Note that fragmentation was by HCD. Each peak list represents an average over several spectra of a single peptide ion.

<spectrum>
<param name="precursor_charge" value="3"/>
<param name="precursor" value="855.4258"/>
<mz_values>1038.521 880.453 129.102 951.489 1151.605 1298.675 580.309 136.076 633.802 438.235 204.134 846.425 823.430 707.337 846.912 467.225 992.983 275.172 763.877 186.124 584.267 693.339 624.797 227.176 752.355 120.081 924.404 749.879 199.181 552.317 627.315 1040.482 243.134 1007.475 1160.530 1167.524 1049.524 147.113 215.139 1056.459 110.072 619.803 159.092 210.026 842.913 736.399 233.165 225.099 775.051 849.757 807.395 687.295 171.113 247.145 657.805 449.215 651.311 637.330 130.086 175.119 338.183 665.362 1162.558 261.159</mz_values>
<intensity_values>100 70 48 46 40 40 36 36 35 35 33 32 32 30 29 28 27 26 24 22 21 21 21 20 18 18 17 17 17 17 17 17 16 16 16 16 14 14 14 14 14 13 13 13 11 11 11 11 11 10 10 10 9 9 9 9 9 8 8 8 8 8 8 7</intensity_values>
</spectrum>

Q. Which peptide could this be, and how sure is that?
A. IESHLGDGDDKVFLSAGSANIYAGK
Match probability: 99%

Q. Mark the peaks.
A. 110.072 = immonium H, 120.081 = immonium F, 129.102 = y1-H2O, 130.086 = y1-NH3, 136.076 = immonium Y, 147.113 = y1, 171.113 = int. LG, 186.124 = y2-H2O, 204.134 = y2, 215.139 = a2, 225.099 = int. SH, 233.165 = int. FL-CO, 243.134 = b2, 247.145 = int. VF, 261.159 = int. FL, 275.172 = y3, 338.183 = int. SHL, 438.235 = y4, 449.215 = b4-H2O, 467.225 = b4, 552.317 = a5, 580.309 = b5, 584.267 = b11^2+, 624.797 = b12-H2O^2+, 633.802 = b12^2+, 637.330 = b6, 665.362 = y6, 707.337 = b13^2+, 736.399 = y7, 752.355 = b7, 763.877 = b14^2+, 807.395 = b15^2+, 823.430 = y8, 842.913 = b16^2+, 849.757 = p-NH3^3+, 880.453 = y9, 924.404 = b9, 951.489 = y10, 992.983 = y20^2+, 1007.475 = b20^2+, 1038.521 = y11, 1049.524 = y21^2+, 1151.605 = y12, 1167.524 = b11, 1298.675 = y13

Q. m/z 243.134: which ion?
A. The signal at m/z 243.134 corresponds to b2, namely the first 2 residues (IE), charge 1+.

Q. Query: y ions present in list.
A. y1, y2, y3, y4, y6, y7, y8, y9, y10, y11, y12, y13, y20 and y21.

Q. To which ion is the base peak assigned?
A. The peak at m/z 1038.521 is the ion y11, which here means the last 11 residues (SAGSANIYAGK), charge 1+.